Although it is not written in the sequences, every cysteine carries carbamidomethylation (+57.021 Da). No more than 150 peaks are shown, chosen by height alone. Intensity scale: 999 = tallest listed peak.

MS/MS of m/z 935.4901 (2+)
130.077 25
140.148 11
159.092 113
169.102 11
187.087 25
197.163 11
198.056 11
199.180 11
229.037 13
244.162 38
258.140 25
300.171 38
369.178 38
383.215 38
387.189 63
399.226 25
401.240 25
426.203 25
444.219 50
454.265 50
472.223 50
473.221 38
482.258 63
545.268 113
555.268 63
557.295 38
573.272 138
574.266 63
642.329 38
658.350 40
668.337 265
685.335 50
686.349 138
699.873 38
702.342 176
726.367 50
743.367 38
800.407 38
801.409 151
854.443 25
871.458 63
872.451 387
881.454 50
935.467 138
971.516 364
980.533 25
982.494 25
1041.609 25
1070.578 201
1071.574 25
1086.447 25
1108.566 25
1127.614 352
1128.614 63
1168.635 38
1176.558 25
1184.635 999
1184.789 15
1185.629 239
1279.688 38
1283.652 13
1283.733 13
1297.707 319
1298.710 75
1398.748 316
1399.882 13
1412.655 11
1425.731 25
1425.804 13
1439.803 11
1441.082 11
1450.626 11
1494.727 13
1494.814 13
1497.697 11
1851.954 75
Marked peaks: 244.162 y2, 702.342 y7, 801.409 y8, 872.451 y9, 971.516 y10, 1070.578 y11, 1127.614 y12, 1184.635 y13, 1297.707 y14, 1398.748 y15, 699.873 y15 2+, 472.223 b4, 573.272 b5, 686.349 b6, 743.367 b7, 800.407 b8, 1168.635 b12, 1425.731 b14, 854.443 y9-H2O, 668.337 b6-H2O, 881.454 b9-H2O, 980.533 b10-H2O, 1279.688 b13-NH3, 1494.727 b15-H2O, 258.140 a3, 545.268 a5, 300.171 internal LW, 159.092 imm. W, 1071.574 y11 isotope, 1128.614 y12 isotope, 1185.629 y13 isotope, 1298.710 y14 isotope
Leading candidate: GDLWTLGGVVAVQESGGPK, probability 0.99
Calculated mass: 1868.9632 Da | Share of listed intensity explained: 78% | Backbone bonds with an ion: 11 of 18 | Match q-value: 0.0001 | Observed mass: 1868.966 Da | Order not fixed by the main ion series: G1-W4, Q13-E14, S15-G17, P18-K19

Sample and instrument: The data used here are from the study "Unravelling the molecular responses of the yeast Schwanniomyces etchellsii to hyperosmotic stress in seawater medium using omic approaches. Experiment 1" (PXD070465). Experimental condition: organism: Schwanniomyces etchellsii; strain: CECT 11406; material: yeast cells. Digested with trypsin. These spectra were measured on TripleTOF 6600+.